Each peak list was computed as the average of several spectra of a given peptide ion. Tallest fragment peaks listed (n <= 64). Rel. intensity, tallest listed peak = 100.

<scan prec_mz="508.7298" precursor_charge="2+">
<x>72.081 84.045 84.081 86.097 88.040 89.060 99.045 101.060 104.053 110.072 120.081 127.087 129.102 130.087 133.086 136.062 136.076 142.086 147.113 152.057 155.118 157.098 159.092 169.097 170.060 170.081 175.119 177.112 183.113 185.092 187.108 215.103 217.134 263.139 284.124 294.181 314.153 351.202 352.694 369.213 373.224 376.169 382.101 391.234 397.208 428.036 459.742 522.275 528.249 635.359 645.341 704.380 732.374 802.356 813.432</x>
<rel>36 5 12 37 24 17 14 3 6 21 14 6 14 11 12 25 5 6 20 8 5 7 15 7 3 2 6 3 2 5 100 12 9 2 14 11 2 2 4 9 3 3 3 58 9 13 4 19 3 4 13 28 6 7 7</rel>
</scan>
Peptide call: DVS[+79.9663]IMPFK (confident)
Elemental formula: C43H70N9O15PS; Theoretical neutral mass: 1015.4450 Da; From protein: Chaperone protein DnaK (dnaK, P0A6Y8); Residues the ladder does not order: D1-V2
Annotation: 187.108 a2; 391.234 y3; 86.097 L/I immonium; 72.081 V immonium; 704.380 y6-H3PO4; 88.040 a1; 147.113 y1; 522.275 y4; 129.102 y1-H2O; 284.124 b3-H3PO4; 120.081 F immonium; 84.081 K-NH3 immonium; 215.103 b2; 130.087 y1-NH3; 294.181 y2; 397.208 b4-H3PO4; 802.356 y6; 104.053 M immonium; 352.694 y6-H3PO4(2+); 459.742 prec-H3PO4(2+); 635.359 y5; 373.224 y3-H2O; 382.101 b3; 528.249 b5-H3PO4; 376.169 int. MPF

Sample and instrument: Taxonomy: Escherichia coli. MS2 fragmentation method: HCD.